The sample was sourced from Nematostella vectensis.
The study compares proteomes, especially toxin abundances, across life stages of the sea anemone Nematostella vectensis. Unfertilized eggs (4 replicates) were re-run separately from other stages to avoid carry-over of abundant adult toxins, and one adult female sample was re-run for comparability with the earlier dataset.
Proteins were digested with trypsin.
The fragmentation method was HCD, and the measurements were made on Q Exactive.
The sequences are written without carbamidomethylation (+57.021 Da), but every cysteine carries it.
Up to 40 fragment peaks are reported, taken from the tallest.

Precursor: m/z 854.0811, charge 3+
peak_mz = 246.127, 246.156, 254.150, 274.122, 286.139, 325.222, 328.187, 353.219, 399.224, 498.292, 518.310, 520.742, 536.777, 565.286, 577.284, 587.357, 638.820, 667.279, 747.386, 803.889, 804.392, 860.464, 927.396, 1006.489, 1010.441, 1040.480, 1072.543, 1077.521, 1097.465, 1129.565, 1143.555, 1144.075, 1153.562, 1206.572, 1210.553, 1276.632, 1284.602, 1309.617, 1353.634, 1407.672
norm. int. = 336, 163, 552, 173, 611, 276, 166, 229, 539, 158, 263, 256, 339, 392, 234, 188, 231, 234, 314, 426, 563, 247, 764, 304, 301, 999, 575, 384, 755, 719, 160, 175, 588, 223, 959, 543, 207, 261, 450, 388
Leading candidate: no peptide assigned